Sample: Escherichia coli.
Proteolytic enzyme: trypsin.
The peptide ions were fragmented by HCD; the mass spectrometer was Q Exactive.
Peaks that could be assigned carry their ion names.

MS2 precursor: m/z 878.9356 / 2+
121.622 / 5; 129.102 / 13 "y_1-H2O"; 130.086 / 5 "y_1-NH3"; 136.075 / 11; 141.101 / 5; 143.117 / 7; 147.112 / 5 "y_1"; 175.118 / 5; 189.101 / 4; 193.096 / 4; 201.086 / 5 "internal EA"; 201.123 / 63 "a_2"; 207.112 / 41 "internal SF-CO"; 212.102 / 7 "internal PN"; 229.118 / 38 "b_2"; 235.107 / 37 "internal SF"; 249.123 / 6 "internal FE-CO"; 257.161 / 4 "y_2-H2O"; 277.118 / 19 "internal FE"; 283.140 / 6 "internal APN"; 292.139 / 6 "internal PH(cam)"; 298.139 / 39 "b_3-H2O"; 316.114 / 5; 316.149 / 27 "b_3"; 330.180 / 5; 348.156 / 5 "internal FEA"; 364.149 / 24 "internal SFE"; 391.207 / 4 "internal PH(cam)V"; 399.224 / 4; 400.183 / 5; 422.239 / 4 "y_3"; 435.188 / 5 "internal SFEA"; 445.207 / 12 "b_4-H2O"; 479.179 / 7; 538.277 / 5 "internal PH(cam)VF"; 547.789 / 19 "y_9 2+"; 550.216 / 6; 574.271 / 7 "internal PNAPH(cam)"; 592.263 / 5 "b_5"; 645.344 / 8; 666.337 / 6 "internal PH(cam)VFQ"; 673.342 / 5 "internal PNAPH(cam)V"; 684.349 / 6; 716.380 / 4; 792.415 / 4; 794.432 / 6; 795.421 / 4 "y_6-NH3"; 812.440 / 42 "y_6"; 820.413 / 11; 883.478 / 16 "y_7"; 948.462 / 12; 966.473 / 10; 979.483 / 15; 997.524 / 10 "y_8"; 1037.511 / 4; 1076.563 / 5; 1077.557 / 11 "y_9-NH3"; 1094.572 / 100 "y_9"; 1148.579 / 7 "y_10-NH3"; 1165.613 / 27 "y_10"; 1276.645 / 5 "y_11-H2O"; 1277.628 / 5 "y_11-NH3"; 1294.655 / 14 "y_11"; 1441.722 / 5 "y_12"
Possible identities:
* DISFEAPNAPH(cam)VFQK, medium